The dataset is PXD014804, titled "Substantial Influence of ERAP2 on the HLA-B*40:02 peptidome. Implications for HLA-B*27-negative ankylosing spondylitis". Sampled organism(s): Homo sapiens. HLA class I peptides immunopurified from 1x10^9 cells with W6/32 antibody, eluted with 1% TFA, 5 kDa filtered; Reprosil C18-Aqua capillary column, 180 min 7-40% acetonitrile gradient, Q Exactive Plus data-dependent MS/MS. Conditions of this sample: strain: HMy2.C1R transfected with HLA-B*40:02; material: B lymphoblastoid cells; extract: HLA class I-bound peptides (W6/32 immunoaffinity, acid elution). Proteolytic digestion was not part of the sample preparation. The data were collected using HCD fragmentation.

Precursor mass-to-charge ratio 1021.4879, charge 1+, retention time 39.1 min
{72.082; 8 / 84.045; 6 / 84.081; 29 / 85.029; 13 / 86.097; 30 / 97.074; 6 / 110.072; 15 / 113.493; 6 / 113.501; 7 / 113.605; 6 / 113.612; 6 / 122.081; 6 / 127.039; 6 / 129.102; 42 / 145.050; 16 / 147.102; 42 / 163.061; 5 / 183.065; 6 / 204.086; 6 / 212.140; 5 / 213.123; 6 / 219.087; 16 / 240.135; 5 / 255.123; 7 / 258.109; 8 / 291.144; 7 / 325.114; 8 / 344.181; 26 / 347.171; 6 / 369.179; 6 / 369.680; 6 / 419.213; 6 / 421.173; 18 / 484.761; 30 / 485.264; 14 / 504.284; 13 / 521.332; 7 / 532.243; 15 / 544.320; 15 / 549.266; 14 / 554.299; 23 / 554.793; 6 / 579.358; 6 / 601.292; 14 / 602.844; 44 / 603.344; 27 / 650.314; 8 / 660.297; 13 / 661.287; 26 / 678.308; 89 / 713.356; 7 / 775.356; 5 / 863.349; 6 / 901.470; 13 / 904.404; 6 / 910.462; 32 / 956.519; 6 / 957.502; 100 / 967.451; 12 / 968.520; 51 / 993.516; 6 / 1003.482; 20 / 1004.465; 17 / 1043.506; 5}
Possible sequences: {"KEYQEPEV": "99%"}
Modified residues: none
Elemental formula: C45H68N10O17
Theoretical neutral mass: 1020.4764 Da
Error: +4.1 ppm
Bond coverage: 4 of 7
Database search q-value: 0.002
Protein match: Dual specificity protein kinase TTK (TTK, P33981)
Order not fixed by the main ion series: K1-Q4
Ions assigned:
344.181 y3
549.266 b4
678.308 b5
775.356 b6
904.404 b7
532.243 b4-NH3
660.297 b5-H2O
661.287 b5-NH3
650.314 a5
421.173 internal-EYQ
72.082 imm V
84.045 imm E-H2O
84.081 imm K-NH3